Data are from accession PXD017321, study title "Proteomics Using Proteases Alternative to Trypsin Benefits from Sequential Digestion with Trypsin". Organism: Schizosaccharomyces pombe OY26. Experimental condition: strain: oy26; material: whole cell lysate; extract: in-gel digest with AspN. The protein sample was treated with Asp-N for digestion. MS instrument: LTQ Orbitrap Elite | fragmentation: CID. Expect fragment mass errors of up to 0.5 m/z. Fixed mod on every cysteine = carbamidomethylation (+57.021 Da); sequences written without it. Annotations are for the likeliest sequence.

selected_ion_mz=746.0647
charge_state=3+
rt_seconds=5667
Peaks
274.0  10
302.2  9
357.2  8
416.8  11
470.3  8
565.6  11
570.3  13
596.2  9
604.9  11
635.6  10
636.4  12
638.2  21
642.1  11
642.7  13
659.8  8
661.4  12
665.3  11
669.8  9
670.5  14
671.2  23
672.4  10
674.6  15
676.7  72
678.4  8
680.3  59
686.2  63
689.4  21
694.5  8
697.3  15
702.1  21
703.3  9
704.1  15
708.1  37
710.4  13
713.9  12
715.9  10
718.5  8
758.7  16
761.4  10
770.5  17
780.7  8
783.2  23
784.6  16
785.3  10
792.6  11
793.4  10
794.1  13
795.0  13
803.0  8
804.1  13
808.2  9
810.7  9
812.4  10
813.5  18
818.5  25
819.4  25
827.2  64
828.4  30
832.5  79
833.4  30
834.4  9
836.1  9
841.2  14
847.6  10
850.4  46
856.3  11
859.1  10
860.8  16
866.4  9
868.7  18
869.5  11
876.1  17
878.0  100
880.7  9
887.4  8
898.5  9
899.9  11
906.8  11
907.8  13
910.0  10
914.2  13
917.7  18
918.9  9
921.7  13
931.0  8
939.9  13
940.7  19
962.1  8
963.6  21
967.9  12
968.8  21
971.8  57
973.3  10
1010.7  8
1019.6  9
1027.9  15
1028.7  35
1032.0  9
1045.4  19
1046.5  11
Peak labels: 917.7 -> y15++ | 708.1 -> y17+++ | 302.2 -> b2+ | 1045.4 -> b8+ | 680.3 -> b11++ | 850.4 -> b14++ | 971.8 -> b16++ | 1046.5 -> b8+ M+1
Peptide call: DWTPRFLEANKKVLNELY - 99%
Mods: none
Elemental formula: C104H158N26O29
Theoretical neutral mass: 2235.1688 Da
Mass error: +1.5 ppm
Explained intensity: 14%
Bond coverage: 7 of 17
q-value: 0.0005
Organism: Schizosaccharomyces pombe
Measured neutral mass: 2235.172 Da